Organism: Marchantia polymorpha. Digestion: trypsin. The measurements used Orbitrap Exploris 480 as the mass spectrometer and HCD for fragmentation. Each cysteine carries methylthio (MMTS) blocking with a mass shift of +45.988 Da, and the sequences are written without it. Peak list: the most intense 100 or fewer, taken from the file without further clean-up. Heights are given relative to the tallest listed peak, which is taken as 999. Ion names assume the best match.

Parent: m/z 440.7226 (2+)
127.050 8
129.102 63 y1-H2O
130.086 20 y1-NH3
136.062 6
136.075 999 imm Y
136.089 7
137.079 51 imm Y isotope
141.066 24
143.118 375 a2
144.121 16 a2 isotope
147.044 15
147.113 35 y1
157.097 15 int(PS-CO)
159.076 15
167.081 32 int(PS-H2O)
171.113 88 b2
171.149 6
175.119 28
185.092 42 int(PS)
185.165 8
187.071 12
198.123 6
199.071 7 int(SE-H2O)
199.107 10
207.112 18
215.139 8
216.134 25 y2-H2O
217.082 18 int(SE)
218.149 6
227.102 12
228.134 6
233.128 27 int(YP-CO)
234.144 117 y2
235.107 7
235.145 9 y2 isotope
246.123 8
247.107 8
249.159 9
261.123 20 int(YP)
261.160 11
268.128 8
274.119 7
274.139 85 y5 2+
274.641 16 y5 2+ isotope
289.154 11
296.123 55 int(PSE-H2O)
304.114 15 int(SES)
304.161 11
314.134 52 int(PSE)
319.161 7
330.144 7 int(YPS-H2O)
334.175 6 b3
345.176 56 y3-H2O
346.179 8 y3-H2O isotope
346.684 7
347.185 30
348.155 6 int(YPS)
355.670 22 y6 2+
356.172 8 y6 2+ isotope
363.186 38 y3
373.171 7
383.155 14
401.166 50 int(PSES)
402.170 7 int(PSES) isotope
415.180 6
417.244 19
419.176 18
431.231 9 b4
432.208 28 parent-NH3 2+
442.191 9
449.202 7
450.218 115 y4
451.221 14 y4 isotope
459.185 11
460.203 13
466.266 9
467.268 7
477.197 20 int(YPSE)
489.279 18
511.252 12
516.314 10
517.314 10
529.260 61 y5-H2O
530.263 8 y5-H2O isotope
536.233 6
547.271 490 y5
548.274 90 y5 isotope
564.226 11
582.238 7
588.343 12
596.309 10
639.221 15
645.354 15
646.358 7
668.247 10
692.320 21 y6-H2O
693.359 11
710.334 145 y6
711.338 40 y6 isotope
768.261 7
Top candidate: GLYPSESK, probability 99%
PTMs: none; Precursor mass error: -3.6 ppm; Intensity explained: 85%; Bond coverage: 6 of 7; From protein: LysM domain-containing protein (AXG93_4448s1050, A0A176VD03); Protein's organism: Marchantia polymorpha; Neutral mass: 879.431 Da; Residues whose order the peaks leave open: G1-L2